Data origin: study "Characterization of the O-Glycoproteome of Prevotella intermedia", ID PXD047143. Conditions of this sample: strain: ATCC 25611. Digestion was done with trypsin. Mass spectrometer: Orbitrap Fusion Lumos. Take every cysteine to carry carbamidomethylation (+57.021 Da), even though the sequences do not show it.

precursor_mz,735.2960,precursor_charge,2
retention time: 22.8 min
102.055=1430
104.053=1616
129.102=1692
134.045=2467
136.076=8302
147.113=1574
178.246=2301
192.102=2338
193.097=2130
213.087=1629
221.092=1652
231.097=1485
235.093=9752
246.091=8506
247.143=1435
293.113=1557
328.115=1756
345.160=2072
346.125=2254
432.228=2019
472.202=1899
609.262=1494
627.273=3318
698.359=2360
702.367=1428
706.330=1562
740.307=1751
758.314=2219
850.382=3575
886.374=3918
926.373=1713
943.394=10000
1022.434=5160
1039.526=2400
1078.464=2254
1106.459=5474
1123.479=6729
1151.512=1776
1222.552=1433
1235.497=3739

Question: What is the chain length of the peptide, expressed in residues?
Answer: Peptide length = 13 residues.

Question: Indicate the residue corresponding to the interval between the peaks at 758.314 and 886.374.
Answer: They sit 128.060 apart, and that matches glutamine (Q) (residue mass 128.059).

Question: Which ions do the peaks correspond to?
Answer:
* 134.05 = y1 +D
* 235.09 = y2 +T
* 627.27 = b6
* 758.31 = b7 +M
* 886.37 = b8 +Q
* 943.39 = b9 +G
* 472.20 = b9(2+)
* 1106.46 = b10 +Y
* 1235.50 = b11 +E
* 346.13 = y3-H2O
* 609.26 = b6-H2O
* 740.31 = b7-H2O
* 926.37 = b9-NH3
* 1078.46 = a10
* 193.10 = int. GY-CO
* 213.09 = int. TE-H2O
* 221.09 = int. GY
* 231.10 = int. TE
* 293.11 = int. YE
* 102.06 = imm E
* 104.05 = imm M
* 136.08 = imm Y

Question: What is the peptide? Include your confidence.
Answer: ATSHTEMQGYETD
Confidence in the match: high, 99%

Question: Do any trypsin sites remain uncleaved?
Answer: No.

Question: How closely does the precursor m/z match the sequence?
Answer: Error in ppm: -0.1 (calculated m/z 735.2961).

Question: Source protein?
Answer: PorT family protein (CTI18_05610, A0A2G8IBC9), residues 142 to 154.